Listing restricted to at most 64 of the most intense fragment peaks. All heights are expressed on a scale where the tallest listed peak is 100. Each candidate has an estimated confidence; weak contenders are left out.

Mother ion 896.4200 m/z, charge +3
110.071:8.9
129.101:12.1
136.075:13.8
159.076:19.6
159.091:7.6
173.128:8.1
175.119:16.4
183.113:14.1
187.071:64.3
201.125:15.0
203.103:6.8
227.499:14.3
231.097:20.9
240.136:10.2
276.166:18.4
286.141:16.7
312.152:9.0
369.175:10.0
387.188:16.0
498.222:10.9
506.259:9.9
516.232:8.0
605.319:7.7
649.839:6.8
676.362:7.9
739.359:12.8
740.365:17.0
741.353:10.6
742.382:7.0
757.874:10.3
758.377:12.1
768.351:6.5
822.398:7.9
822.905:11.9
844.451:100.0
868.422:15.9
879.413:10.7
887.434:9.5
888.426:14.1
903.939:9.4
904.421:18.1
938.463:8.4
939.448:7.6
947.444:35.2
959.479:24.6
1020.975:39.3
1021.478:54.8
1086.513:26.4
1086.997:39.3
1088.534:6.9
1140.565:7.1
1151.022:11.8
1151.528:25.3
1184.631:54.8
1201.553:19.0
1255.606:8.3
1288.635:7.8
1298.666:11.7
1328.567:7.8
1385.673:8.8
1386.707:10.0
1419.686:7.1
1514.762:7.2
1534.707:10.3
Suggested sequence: GEVTEMFSYEESNPKDPAAVTETR (fairly high, 90%)
PTMs: none
Molecular formula: C114H175N29O44S
Precursor error: +11.6 ppm
Organism: Bos taurus
Order not fixed by the main ion series: G1-E2, E11-S12, P14-K15, P17-A18, T21-E22
Peak assignments:
  136.08 immonium Y
  159.08 a2
  173.13 int(VT-CO)
  175.12 y1
  183.11 int(VT-H2O)
  187.07 b2
  201.13 int(VT)
  203.10 int(TE-CO)
  231.10 int(TE)
  240.14 int(PAA)
  276.17 y2
  286.14 b3
  369.18 b4-H2O
  387.19 b4
  498.22 b5-H2O
  506.26 y4
  516.23 b5
  605.32 y5
  649.84 y12++
  676.36 y6
  757.87 y14++
  758.38 y14++ 13C
  822.40 y15++
  822.91 y15++ 13C
  844.45 y8
  903.94 y16++
  947.44 y17++
  959.48 y9
  1020.98 y18++
  1021.48 y18++ 13C
  1086.51 y19++
  1151.02 y20++
  1151.53 y20++ 13C
  1184.63 y11
  1201.55 y21++
  1298.67 y12
  1514.76 y14

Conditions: This one is from Bos taurus. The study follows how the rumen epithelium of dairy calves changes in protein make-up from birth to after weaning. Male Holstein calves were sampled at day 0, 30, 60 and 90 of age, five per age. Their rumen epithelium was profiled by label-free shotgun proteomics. The sample: strain: Holstein; material: rumen epithelium. Protein digestion was performed with trypsin. Run on Q Exactive HF, fragmented with HCD.